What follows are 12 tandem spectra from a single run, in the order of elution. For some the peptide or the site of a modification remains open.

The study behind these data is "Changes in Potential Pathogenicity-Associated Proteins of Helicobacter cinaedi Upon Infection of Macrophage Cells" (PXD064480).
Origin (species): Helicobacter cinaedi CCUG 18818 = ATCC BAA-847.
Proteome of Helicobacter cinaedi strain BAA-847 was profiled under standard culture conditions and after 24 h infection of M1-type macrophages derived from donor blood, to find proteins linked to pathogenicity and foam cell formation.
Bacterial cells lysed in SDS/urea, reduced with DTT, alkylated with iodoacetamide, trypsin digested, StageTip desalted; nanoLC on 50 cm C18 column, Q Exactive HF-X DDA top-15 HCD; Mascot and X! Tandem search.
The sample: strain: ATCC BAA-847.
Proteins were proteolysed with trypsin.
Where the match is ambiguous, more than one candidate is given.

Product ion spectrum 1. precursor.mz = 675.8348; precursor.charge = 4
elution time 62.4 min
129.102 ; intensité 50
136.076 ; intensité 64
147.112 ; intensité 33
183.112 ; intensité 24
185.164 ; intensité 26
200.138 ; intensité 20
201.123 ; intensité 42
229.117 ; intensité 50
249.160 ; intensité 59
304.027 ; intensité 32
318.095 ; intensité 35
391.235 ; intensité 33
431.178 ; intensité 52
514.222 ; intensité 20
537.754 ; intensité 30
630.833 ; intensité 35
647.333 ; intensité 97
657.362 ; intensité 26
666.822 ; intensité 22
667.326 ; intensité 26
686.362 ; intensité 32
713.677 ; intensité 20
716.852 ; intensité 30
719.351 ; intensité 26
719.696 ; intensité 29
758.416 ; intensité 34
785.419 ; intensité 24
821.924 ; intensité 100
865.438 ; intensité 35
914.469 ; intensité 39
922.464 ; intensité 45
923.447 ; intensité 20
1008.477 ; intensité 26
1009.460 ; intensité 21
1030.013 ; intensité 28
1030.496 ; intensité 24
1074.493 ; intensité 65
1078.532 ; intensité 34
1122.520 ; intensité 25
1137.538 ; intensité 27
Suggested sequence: IDSDIPSQNSPIGDDREKLEQNTK isolated at M+1
Certainty: fairly high, 90%
Could also be: nothing close
Share of listed intensity explained: 42%
Cleavages seen: 10 of 23
Species: Helicobacter cinaedi
Matched peaks:
129.10 → y1-H2O
147.11 → y1
201.12 → a2
229.12 → b2
318.10 → internal DSD
431.18 → b4
514.22 → internal PSQNS
630.83 → y10²⁺
716.85 → y12²⁺
719.35 → y19³⁺
821.92 → y14²⁺
865.44 → y15²⁺
922.46 → y16²⁺
1030.01 → y18²⁺
1078.53 → y19²⁺

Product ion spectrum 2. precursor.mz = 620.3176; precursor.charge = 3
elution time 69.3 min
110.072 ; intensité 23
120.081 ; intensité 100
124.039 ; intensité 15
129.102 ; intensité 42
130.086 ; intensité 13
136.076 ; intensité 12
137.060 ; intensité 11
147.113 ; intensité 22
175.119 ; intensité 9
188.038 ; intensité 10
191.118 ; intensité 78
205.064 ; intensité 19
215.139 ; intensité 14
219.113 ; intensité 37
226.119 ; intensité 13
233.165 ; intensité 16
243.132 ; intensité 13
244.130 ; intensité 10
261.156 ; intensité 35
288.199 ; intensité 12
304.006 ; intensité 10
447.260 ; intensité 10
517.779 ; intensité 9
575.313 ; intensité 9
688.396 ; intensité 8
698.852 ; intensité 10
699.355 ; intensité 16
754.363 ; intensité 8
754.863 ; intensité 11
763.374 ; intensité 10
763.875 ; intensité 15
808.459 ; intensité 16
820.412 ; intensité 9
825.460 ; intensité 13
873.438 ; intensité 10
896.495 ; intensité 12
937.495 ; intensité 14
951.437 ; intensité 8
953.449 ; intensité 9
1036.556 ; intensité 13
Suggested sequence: AFIESEFHAHIQSVNK isolated at M+2
Certainty: high, 99%
Could also be: nothing close
Share of listed intensity explained: 70%
Cleavages seen: 10 of 15
Species: Helicobacter cinaedi
Matched peaks:
110.07 → immonium H
120.08 → immonium F
129.10 → y1-H2O
130.09 → y1-NH3
147.11 → y1
191.12 → a2
215.14 → internal IE-CO
219.11 → b2
243.13 → internal IE
244.13 → y2-NH3
261.16 → y2
447.26 → y4
575.31 → y5
688.40 → y6
698.85 → y12²⁺
699.36 → y12²⁺+i
754.36 → y13-H2O²⁺
754.86 → y13-NH3²⁺
763.37 → y13²⁺
763.88 → y13²⁺+i
825.46 → y7
896.50 → y8

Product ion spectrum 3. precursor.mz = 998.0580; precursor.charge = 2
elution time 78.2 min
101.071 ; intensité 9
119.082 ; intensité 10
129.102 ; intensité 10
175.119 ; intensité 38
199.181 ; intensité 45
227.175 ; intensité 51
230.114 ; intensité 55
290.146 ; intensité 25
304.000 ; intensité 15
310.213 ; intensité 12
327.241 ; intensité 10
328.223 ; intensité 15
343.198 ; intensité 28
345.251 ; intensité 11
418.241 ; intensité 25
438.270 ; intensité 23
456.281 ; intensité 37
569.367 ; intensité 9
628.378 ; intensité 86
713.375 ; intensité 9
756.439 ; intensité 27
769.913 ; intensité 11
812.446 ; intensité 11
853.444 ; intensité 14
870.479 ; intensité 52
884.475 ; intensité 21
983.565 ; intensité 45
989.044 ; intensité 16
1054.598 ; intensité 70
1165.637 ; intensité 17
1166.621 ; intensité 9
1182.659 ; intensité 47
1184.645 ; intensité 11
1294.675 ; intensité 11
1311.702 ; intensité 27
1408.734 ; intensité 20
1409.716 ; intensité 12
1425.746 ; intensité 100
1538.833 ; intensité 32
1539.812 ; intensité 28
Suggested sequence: LLTQINEQALNQPIKDR isolated at M+1
Certainty: high, 99%
Could also be: nothing close
Share of listed intensity explained: 86%
Cleavages seen: 14 of 16
Species: Helicobacter cinaedi
Matched peaks:
101.07 → immonium Q
175.12 → y1
199.18 → a2
227.18 → b2
230.11 → internal TQ
290.15 → y2
310.21 → b3-H2O
328.22 → b3
343.20 → internal LTQ
418.24 → y3
438.27 → b4-H2O
456.28 → b4
569.37 → b5
628.38 → y5
713.38 → y12²⁺
756.44 → y6
769.91 → y13²⁺
812.45 → b7
870.48 → y7
884.48 → y15²⁺
983.57 → y8
989.04 → precursor-NH3²⁺
1054.60 → y9
1165.64 → y10-NH3
1182.66 → y10
1294.68 → y11-NH3
1311.70 → y11
1425.75 → y12
1538.83 → y13

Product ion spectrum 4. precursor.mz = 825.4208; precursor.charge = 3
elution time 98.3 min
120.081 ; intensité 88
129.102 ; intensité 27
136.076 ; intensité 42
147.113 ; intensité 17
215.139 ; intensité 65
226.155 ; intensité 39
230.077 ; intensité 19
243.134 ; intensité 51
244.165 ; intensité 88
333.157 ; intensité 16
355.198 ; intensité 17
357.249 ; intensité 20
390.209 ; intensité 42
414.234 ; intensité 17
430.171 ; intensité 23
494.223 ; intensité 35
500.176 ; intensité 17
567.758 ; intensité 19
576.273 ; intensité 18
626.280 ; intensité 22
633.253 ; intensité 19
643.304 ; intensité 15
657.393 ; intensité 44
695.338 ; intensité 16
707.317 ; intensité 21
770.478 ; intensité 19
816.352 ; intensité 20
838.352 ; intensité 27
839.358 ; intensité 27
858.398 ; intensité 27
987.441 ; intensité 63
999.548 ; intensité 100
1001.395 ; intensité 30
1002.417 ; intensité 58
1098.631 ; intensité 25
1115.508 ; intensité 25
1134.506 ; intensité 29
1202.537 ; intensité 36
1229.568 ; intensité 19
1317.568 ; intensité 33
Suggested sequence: LEPKEPGEGYEFVNN(+0.98)ISGGVIPK
Certainty: low, 45%
Could also be: LEPKEPGEGYEFVN(+0.98)NISGGVIPK (low, 40%)
Species: Helicobacter cinaedi
Matched peaks (best match):
120.08 → immonium F
129.10 → y1-H2O
136.08 → immonium Y
147.11 → y1
215.14 → a2
226.16 → y2-H2O
230.08 → internal NN(+0.98)
243.13 → b2
244.17 → y2
355.20 → internal EPK
357.25 → y3
633.25 → internal PGEGYE
657.39 → y7
770.48 → y8
999.55 → y10
1229.57 → b11

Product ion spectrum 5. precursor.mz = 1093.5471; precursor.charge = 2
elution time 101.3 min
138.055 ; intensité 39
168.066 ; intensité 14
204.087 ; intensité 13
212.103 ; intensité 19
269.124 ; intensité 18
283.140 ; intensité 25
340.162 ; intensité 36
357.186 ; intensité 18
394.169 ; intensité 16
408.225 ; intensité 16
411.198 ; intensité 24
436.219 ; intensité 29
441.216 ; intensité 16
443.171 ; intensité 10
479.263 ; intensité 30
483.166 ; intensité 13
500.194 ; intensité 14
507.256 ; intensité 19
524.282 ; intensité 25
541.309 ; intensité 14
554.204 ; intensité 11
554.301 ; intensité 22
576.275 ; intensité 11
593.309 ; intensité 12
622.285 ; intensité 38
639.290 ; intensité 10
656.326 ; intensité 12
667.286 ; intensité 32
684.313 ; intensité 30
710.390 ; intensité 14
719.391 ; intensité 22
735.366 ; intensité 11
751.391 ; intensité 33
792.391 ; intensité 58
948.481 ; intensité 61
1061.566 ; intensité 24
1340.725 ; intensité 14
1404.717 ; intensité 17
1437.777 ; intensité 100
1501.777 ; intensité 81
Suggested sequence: LAGPNAC(+57.02)PPM(+15.99)VIGVGIGGTMEK isolated at M+1
Certainty: fairly high, 90%
Could also be: nothing close
Share of listed intensity explained: 73%
Cleavages seen: 8 of 21
Species: Helicobacter cinaedi
Matched peaks:
212.10 → internal PN
269.12 → internal GPN
283.14 → internal PNA
340.16 → internal AGPN
436.22 → b5-NH3
441.22 → internal PPM(+15.99)V
443.17 → internal PNAC(+57.02)
507.26 → b6-NH3
524.28 → b6
554.30 → internal PPM(+15.99)VI
622.29 → y6
667.29 → b7-NH3
684.31 → b7
719.39 → y15-CH4SO²⁺
735.37 → y7
751.39 → y15²⁺
792.39 → y8
948.48 → y10
1061.57 → y11
1340.73 → y14-CH4SO
1404.72 → y14
1437.78 → y15-CH4SO
1501.78 → y15

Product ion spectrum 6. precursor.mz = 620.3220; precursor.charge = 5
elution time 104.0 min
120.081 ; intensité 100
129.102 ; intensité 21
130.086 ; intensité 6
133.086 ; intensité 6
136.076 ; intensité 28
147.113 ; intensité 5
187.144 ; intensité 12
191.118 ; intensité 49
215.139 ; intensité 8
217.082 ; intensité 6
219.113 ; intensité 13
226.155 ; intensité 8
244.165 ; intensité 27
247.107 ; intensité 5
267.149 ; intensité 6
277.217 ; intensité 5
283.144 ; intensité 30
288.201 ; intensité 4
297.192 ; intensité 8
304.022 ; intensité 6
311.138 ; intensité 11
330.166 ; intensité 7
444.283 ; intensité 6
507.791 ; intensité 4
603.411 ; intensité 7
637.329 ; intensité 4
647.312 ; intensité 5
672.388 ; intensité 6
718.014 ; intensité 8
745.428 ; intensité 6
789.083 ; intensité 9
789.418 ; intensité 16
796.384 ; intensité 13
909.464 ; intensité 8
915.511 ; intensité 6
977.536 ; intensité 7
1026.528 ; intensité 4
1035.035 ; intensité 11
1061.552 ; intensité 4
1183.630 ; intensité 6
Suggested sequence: AFFYTTPAKPHTLQSEFDVDKLDSLPK isolated at M+2
Certainty: fairly high, 90%
Could also be: nothing close
Share of listed intensity explained: 80%
Cleavages seen: 9 of 26
Matched peaks:
120.08 → immonium F
129.10 → y1-H2O
130.09 → y1-NH3
136.08 → immonium Y
147.11 → y1
187.14 → internal TL-CO
191.12 → a2
215.14 → internal TL
217.08 → internal SE
219.11 → b2
226.16 → y2-H2O
244.17 → y2
283.14 → internal FY-CO
297.19 → internal PAK
311.14 → internal FY
444.28 → y4
507.79 → y9²⁺
672.39 → y6
789.08 → y21³⁺
789.42 → y21³⁺+i
909.46 → y16-NH3²⁺
915.51 → y8
1026.53 → y18-NH3²⁺
1035.04 → y18²⁺

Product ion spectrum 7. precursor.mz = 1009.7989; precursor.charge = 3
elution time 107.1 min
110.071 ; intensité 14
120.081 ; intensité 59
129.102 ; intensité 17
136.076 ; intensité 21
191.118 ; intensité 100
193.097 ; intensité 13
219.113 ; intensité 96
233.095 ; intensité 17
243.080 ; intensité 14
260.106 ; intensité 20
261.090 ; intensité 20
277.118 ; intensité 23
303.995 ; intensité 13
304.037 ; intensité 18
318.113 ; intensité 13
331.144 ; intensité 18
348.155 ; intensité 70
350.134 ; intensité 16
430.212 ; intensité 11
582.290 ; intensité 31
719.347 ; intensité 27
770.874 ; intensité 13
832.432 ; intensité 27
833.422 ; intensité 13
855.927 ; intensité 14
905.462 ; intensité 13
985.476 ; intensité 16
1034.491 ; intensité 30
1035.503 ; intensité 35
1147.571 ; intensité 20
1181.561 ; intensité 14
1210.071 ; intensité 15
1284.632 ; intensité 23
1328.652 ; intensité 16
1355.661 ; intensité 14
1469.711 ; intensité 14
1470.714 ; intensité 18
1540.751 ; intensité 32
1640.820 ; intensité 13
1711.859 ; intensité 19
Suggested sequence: AFEMEGYEVC(+57.02)VAVANAHLSDIHGNTYK isolated at M+2
Certainty: high, 98%
Could also be: nothing close
Share of listed intensity explained: 86%
Cleavages seen: 14 of 26
Species: Helicobacter cinaedi
Matched peaks:
110.07 → immonium H
120.08 → immonium F
129.10 → y1-H2O
136.08 → immonium Y
191.12 → a2
219.11 → b2
233.10 → internal EM-CO
243.08 → internal EM-H2O
260.11 → internal VC(+57.02)
261.09 → internal EM
277.12 → internal FE
318.11 → internal MEG
331.14 → internal C(+57.02)VA
348.16 → b3
350.13 → internal EGY
430.21 → internal VC(+57.02)VA
582.29 → y5
719.35 → y6
770.87 → y14²⁺
832.43 → y7
855.93 → y16²⁺
905.46 → y17²⁺
985.48 → y18²⁺
1034.49 → y9
1035.50 → y9+i
1147.57 → y10
1284.63 → y11
1355.66 → y12
1469.71 → y13
1470.71 → y13+i
1540.75 → y14

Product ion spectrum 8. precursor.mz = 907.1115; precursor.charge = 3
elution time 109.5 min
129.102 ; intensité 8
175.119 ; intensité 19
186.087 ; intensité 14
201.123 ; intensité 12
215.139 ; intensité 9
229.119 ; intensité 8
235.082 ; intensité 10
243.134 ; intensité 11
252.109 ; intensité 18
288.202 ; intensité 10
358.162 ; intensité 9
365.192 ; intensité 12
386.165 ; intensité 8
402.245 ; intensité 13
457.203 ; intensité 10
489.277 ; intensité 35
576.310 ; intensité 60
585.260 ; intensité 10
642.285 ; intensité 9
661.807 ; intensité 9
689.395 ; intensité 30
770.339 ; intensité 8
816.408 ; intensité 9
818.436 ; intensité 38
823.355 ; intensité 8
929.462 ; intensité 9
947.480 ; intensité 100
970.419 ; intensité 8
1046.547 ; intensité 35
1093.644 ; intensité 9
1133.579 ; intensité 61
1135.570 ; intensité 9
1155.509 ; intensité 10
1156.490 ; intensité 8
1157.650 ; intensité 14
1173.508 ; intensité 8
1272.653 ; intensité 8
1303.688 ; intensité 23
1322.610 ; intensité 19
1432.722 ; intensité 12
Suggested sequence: ANPSSNAQGSSATIEGLSVEELSSNIR isolated at M+1
Certainty: high, 99%
Could also be: nothing close
Share of listed intensity explained: 80%
Cleavages seen: 17 of 26
Species: Helicobacter cinaedi
Matched peaks:
175.12 → y1
186.09 → b2
201.12 → internal LS
215.14 → internal TI
229.12 → internal VE
243.13 → internal IE
288.20 → y2
358.16 → internal VEE
386.17 → internal NPSS
402.25 → y3
457.20 → b5
489.28 → y4
576.31 → y5
585.26 → internal PSSNAQ
642.29 → b7
689.40 → y6
770.34 → b8
818.44 → y7
929.46 → y8-H2O
947.48 → y8
1046.55 → y9
1133.58 → y10
1155.51 → b13-H2O
1156.49 → b13-NH3
1173.51 → b13
1303.69 → y12
1432.72 → y13

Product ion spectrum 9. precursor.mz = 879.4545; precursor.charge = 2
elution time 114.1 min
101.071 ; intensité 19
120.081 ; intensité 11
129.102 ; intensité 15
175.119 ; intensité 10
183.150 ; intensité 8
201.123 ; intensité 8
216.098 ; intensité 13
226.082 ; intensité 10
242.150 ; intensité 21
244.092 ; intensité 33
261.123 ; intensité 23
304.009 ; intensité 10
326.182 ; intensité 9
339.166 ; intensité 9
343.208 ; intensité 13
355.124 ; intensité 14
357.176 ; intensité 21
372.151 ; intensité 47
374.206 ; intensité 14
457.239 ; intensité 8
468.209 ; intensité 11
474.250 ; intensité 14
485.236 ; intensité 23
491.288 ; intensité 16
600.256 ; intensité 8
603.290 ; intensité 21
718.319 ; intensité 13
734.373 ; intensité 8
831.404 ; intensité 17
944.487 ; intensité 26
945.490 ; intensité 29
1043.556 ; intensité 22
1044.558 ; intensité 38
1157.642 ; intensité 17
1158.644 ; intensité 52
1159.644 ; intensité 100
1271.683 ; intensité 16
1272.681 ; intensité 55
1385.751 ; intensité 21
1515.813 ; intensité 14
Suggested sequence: NEQIDIVIIDEMPAR isolated at M+2
Certainty: high, 99%
Could also be: nothing close
Share of listed intensity explained: 49%
Cleavages seen: 11 of 14
Matched peaks:
101.07 → immonium Q
175.12 → y1
216.10 → a2
226.08 → b2-H2O
244.09 → b2
326.18 → y3-NH3
343.21 → y3
355.12 → b3-NH3
357.18 → internal QID
372.15 → b3
457.24 → a4
468.21 → b4-NH3
474.25 → y4
485.24 → b4
603.29 → y5
718.32 → y6
831.40 → y7
944.49 → y8
945.49 → y8+i
1043.56 → y9
1044.56 → y9+i

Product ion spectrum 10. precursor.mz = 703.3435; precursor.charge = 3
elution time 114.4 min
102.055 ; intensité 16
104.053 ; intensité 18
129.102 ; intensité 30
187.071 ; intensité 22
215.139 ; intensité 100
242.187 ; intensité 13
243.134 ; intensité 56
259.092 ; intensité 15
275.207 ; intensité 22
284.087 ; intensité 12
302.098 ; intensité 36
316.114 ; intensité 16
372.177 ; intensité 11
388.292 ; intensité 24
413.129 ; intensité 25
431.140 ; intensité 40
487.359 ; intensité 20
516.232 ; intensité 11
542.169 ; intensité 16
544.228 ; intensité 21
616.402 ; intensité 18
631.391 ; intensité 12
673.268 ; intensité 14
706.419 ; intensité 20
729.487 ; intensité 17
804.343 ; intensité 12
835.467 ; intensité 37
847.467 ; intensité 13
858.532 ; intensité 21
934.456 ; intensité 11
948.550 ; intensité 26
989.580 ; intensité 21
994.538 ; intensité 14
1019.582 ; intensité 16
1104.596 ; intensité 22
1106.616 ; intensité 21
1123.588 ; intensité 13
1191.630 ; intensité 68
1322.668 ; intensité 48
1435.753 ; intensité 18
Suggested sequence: IEN(+0.98)GEELMSDMELEVLKK
Certainty: fairly high, 95%
Could also be: nothing close
Precursor mass error: +1.0 ppm
Share of listed intensity explained: 76%
Cleavages seen: 13 of 17
Species: Helicobacter cinaedi
Matched peaks:
102.06 → immonium E
104.05 → immonium M
129.10 → y1-H2O
187.07 → internal GE
215.14 → a2
242.19 → internal LK
243.13 → b2
259.09 → internal EE
275.21 → y2
284.09 → internal EN(+0.98)G-H2O
302.10 → internal EN(+0.98)G
316.11 → internal GEE
372.18 → internal EEL
388.29 → y3
431.14 → internal EN(+0.98)GE
487.36 → y4
516.23 → a5
544.23 → b5
616.40 → y5
673.27 → b6
729.49 → y6
858.53 → y7
989.58 → y8
1104.60 → y9
1191.63 → y10
1322.67 → y11
1435.75 → y12

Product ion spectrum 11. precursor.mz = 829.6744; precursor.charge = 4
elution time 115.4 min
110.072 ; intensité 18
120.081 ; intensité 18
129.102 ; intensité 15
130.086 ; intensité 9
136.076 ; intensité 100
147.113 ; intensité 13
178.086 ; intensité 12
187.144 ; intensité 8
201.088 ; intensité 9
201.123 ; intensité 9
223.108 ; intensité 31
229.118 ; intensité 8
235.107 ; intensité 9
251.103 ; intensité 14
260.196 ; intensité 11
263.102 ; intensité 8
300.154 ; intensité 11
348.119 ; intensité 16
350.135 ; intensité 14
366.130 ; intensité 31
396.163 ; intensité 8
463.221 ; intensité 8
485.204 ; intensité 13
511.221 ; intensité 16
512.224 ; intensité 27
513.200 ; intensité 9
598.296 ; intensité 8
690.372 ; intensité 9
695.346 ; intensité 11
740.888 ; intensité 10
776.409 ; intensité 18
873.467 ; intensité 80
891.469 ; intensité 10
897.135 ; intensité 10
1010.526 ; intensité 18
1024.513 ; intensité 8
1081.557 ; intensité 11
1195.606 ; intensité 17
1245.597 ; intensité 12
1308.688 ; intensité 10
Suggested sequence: YSDFLSVGSHNITIDLATALNAHPSTAEQIK isolated at M+2
Certainty: fairly high, 85%
Could also be: something unlisted (very low, 15%)
Share of listed intensity explained: 83%
Cleavages seen: 13 of 30
Species: Helicobacter cinaedi
Matched peaks:
110.07 → immonium H
120.08 → immonium F
129.10 → y1-H2O
130.09 → y1-NH3
136.08 → immonium Y
147.11 → y1
201.09 → internal AE
201.12 → internal LS
223.11 → a2
229.12 → internal ID
235.11 → internal DF-CO
251.10 → b2
260.20 → y2
263.10 → internal DF
300.15 → internal DLA
348.12 → b3-H2O
350.14 → internal SDF
366.13 → b3
396.16 → internal GSHN
463.22 → internal SDFL
485.20 → a4
513.20 → b4
598.30 → y11²⁺
690.37 → y13²⁺
740.89 → y14²⁺
776.41 → y7
873.47 → y8
1010.53 → y9
1081.56 → y10
1195.61 → y11
1308.69 → y12

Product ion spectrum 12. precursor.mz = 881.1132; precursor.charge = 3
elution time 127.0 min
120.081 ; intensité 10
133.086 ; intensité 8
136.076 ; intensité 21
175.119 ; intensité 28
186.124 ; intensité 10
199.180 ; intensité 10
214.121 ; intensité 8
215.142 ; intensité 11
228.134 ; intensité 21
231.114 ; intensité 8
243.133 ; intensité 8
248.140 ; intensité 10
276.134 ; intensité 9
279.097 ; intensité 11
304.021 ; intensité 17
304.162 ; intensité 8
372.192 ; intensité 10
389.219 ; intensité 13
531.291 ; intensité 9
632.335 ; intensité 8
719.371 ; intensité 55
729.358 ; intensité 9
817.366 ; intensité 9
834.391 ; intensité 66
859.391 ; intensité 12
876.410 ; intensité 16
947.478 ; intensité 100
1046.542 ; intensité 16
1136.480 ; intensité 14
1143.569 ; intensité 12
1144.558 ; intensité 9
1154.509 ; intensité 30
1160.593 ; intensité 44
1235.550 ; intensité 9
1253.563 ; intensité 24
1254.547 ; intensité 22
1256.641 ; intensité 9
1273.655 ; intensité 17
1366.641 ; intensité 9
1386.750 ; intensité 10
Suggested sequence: QFLETQEYDVILNVLDSTNLER isolated at M+2
Certainty: high, 99%
Could also be: nothing close
Share of listed intensity explained: 86%
Cleavages seen: 15 of 21
Species: Helicobacter cinaedi
Matched peaks:
120.08 → immonium F
136.08 → immonium Y
175.12 → y1
228.13 → internal LN
243.13 → internal LE
248.14 → a2
276.13 → b2
279.10 → internal YD
304.16 → y2
372.19 → b3-NH3
389.22 → b3
531.29 → y4
632.34 → y5
719.37 → y6
729.36 → b6-H2O
817.37 → y7-NH3
834.39 → y7
859.39 → b7-NH3
876.41 → b7
947.48 → y8
1046.54 → y9
1136.48 → b9-H2O
1143.57 → y10-NH3
1154.51 → b9
1160.59 → y10
1235.55 → b10-H2O
1253.56 → b10
1256.64 → y11-NH3
1273.66 → y11
1366.64 → b11
1386.75 → y12